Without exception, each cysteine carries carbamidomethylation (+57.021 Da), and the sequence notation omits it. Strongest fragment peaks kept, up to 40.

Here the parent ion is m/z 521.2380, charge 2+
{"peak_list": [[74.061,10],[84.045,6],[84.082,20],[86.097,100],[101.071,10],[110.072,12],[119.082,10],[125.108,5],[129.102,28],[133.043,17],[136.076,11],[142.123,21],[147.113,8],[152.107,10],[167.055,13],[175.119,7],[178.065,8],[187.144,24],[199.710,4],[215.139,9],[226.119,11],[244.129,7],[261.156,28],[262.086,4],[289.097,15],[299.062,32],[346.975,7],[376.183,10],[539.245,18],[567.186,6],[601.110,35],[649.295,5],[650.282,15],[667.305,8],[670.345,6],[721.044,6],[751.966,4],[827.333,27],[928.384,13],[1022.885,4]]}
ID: LTCQYDNK
Match probability: 99%
Other possibilities: n/a
Modified residues: only the fixed ones | Elemental formula: C43H68N12O16S | Precursor error: +1.7 ppm | Explained intensity: 67% | Bonds covered: 7 of 7 | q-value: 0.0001 | Observed mass: 1040.461 Da | Residues whose order the peaks leave open: none
Ions assigned:
- imm(T), 74.061
- imm(Q-NH3), 84.045
- imm(K-NH3), 84.082
- imm(L/I), 86.097
- imm(Q), 101.071
- y_1-H2O+, 129.102
- imm(C(cam)), 133.043
- imm(Y), 136.076
- y_1+, 147.113
- a_2+, 187.144
- b_2+, 215.139
- y_2-NH3+, 244.129
- y_2+, 261.156
- internal-TC, 262.086
- internal-CQ, 289.097
- y_3+, 376.183
- y_4+, 539.245
- internal-CQYD, 567.186
- y_5-H2O+, 649.295
- y_5-NH3+, 650.282
- y_5+, 667.305
- y_6+, 827.333
- y_7+, 928.384

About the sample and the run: In terms of species, the sample is from Schistosoma mansoni. Conditions of this sample: material: esophageal fragment; time: adult, 45 days after mouse infection. The proteins had been digested by trypsin.